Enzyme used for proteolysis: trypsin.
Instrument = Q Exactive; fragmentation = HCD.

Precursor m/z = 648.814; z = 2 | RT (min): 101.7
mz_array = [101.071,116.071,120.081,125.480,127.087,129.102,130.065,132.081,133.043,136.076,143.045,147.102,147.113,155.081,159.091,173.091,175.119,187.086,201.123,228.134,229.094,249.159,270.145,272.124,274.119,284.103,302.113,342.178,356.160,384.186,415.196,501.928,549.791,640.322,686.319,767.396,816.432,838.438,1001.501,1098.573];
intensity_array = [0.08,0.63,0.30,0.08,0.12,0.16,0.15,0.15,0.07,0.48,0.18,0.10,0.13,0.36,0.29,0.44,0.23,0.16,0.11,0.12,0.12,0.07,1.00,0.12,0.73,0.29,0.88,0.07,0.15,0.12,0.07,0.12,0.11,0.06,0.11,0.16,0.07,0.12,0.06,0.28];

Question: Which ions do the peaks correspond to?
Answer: 116.071 = y1; 155.081 = y2-H2O; 159.091 = immonium W; 173.091 = y2; 228.134 = internal LN; 229.094 = internal NN; 270.145 = y3; 272.124 = internal DGV; 274.119 = a2; 284.103 = b2-H2O; 302.113 = b2; 342.178 = internal LNN; 384.186 = y4; 415.196 = b3; 686.319 = b6; 767.396 = y8

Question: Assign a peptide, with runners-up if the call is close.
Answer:
1. DWIDGVLNNPGP [0.99]

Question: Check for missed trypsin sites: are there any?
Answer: Missed cleavages: none.